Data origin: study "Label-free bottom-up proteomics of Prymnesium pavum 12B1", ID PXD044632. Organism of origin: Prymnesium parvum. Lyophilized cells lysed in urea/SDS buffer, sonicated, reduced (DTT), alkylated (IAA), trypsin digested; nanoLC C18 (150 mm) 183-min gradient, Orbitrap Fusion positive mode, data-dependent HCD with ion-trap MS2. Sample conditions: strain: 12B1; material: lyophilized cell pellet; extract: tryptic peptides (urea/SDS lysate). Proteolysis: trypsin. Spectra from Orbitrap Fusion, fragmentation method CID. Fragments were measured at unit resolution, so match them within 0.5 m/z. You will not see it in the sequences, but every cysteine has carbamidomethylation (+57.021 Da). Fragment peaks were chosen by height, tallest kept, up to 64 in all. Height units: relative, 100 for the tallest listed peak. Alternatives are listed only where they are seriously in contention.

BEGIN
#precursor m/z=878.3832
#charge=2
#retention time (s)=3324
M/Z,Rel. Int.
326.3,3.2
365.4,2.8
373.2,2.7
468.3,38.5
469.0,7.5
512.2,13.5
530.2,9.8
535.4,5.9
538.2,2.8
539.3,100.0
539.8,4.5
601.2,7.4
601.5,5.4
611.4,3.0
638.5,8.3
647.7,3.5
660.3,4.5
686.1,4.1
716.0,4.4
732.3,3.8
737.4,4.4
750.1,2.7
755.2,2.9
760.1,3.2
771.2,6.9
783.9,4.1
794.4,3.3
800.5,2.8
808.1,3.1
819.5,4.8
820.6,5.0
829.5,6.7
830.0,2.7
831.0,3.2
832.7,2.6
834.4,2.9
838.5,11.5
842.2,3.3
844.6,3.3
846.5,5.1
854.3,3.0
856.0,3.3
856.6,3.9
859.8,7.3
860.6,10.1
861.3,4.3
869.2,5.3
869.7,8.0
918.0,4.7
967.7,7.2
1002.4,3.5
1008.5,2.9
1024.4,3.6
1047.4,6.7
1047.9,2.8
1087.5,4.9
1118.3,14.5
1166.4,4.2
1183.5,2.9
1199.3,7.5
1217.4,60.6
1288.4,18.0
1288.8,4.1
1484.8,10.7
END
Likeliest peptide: AGGDDDEEEEAVAPVPR 99%
Formula: C71H110N20O32
Cleavages seen: 7 of 16
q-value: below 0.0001
Source protein: Eukaryotic translation initiation factor 5B (AB1Y20_020931, A0AB34JIY8)
Measured neutral mass: 1754.752 Da
Order taken from the database: A1-E7, P14-V15, P16-R17
Peak assignments:
539.3 → y_5
1217.4 → b_12
468.3 → y_4
1288.4 → b_13
1118.3 → b_11
838.5 → y_8
1484.8 → b_15
638.5 → y_6
869.7 → p-H2O++
1199.3 → b_12-H2O
771.2 → b_8-H2O
1047.4 → b_10
820.6 → y_8-H2O
660.3 → b_7